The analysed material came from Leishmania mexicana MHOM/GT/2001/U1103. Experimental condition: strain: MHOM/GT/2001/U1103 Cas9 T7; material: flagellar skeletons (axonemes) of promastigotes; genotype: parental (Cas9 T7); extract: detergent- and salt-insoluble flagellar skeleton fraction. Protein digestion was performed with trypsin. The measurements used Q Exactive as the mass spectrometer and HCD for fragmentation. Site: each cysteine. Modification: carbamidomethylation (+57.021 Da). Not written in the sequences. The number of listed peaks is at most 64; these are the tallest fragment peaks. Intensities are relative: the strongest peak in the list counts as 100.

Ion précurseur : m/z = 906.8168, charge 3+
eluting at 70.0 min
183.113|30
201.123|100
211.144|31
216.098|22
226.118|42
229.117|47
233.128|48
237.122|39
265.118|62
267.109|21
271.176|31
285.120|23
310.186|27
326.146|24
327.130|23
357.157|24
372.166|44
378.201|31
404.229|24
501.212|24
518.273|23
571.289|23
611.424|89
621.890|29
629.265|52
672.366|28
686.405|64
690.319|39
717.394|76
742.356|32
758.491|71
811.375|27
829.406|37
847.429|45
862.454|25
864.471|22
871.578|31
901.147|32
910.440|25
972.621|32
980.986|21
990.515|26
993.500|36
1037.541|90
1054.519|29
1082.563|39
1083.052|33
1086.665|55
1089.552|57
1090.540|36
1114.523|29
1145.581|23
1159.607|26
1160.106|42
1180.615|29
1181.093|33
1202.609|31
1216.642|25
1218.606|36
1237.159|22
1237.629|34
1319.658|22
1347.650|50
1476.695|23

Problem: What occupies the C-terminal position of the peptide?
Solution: R, that is, arginine.

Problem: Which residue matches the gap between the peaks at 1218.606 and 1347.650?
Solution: Here the gap is 129.044, a match for glutamate (E) with its residue mass of 129.043.

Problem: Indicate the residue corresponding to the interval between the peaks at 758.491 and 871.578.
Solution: It works out to 113.087, which fits leucine or isoleucine (L/I) (residue mass 113.084).

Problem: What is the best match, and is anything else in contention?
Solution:
#1 EVLGRYELEEEERNTLFPLILR: firm, 99%

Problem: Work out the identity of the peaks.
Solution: 201.123 -> a2, 611.424 -> y5, 758.491 -> y6, 686.405 -> y11++, 1089.552 -> b9, 1086.665 -> y9, 1347.650 -> b11, 229.117 -> b2, 847.429 -> b7, 1160.106 -> b19++ M+1, 1082.563 -> y17++, 829.406 -> b7-H2O, 1218.606 -> b10, 901.147 -> precursor-NH3+++, 972.621 -> y8, 871.578 -> y7, 211.144 -> int(PL), 271.176 -> y2-NH3, 621.890 -> y10++, 1054.519 -> b17++, 1180.615 -> y19-NH3++, 1159.607 -> b19++, 1476.695 -> b12, 1237.159 -> y20-NH3++, 216.098 -> int(NT), 980.986 -> b16++